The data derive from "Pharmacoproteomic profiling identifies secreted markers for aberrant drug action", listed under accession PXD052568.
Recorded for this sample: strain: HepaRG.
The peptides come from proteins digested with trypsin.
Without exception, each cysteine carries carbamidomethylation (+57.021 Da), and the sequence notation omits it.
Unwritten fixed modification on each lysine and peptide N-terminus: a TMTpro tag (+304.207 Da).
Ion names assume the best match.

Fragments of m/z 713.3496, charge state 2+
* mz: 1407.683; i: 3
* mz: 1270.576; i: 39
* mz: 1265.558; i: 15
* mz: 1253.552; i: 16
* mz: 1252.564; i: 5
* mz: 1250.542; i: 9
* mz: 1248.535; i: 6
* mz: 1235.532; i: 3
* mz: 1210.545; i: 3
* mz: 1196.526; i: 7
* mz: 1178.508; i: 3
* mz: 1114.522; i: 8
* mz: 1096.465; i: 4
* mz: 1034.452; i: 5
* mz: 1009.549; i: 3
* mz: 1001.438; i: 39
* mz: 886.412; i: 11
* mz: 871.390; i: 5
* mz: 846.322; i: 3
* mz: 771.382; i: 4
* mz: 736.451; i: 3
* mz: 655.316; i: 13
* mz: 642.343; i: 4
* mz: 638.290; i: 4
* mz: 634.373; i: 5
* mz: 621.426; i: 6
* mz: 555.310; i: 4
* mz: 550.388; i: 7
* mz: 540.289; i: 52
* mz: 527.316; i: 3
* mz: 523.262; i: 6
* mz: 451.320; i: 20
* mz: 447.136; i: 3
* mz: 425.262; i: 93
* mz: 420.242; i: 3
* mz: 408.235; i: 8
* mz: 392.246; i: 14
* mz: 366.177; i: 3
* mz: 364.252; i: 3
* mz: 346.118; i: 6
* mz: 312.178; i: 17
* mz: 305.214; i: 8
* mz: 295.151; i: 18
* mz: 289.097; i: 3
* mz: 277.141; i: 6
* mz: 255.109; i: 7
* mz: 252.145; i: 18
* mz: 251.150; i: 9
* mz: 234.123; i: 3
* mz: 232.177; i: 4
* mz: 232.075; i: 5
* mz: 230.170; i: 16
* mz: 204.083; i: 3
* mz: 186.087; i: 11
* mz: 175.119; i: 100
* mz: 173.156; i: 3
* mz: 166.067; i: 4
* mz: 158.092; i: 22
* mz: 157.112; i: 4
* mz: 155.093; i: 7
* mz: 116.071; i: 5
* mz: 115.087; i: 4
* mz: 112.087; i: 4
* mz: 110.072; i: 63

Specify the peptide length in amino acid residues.
Peptide length = 9 residues.

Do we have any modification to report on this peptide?
No, nothing to report.

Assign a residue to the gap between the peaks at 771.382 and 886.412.
The difference is 115.030, which corresponds to aspartate (D), residue mass 115.027.

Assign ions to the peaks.
m/z 175.119: y1
m/z 425.262: y3
m/z 110.072: Imm-H
m/z 540.289: y4
m/z 1001.438: b6
m/z 158.092: y1-NH3
m/z 295.151: y2-NH3
m/z 312.178: y2
m/z 392.246: b1
m/z 655.316: y5
m/z 886.412: b5
m/z 251.150: int. IH
m/z 305.214: intact tag
m/z 408.235: y3-NH3
m/z 1114.522: b7
m/z 523.262: y4-NH3
m/z 1034.452: y8
m/z 871.390: y7
m/z 112.087: Imm-R-NH3
m/z 555.310: b2
m/z 771.382: b4
m/z 642.343: b3
m/z 638.290: y5-NH3
m/z 364.252: a1
m/z 366.177: int. DIH
m/z 527.316: a2
m/z 447.136: int. SEDD

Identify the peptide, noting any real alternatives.
SYSEDDIHR, probability 99%

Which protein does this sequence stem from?
YTH domain-containing family protein 1 (YTHDF1, Q9BYJ9), residues 396 to 404 (shared; other genes: 2).